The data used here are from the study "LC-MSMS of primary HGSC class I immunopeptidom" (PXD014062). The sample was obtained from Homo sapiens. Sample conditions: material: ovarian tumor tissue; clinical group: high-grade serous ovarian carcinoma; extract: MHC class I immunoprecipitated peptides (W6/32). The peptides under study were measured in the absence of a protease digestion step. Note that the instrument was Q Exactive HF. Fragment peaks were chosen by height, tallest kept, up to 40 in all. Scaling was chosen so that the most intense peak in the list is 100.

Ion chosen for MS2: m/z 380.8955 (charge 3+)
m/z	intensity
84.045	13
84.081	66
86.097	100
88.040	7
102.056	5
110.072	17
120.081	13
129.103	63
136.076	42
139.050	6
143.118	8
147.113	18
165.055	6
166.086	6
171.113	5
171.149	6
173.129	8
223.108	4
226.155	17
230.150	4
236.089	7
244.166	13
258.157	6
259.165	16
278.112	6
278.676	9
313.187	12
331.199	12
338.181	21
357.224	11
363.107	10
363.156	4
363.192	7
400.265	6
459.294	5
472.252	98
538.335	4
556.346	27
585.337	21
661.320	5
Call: RTVDLPKSPK - very high, 99%
Mods: none
Formula: C50H89N15O15
Backbone bonds with an ion: 8 of 9
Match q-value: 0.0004
Measured neutral mass: 1139.665 Da
Residues whose order the peaks leave open: R1-T2
Annotation: Imm-K-17 84.081, Imm-L/I 86.097, Imm-D 88.040, y1-18 129.103, y1 147.113, y2-18 226.155, y4^2+ 230.150, y2 244.166, b2 258.157, y5^2+ 278.676, y3-18 313.187, y3 331.199, b3 357.224, y4 459.294, b4 472.252, y5-18 538.335, y5 556.346, b5 585.337